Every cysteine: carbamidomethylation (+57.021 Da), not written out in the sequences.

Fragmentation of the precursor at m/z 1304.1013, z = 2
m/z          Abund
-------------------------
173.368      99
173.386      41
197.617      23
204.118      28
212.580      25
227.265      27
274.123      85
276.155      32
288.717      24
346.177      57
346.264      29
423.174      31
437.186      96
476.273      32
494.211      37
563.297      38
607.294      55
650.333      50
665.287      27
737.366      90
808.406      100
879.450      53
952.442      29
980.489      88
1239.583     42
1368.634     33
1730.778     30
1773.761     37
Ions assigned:
  276.155 y2 +EK
  274.123 b2 +LC
  437.186 b3 +Y
  607.294 b5 +VA
  1239.583 b10
  1368.634 b11 +E
  423.174 internal CYV
  494.211 internal CYVA
Best candidate: LCYVALDFEQEM[Oxidation]QTAASSSALEK
Match probability: 90%
Competing matches: -
Chemical formula: C111H175N27O41S2
Explained intensity: 31%
Bond coverage: 6 of 22
Protein match: Actin (A0A8R2A9Y3)
Protein's organism: Acyrthosiphon pisum
Measured neutral mass: 2606.188 Da

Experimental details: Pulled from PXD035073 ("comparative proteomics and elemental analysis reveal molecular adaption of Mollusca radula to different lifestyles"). Biological source: Acyrthosiphon pisum. Recorded for this sample: material: radula. Digested with trypsin. Setup: LTQ Orbitrap Velos, HCD.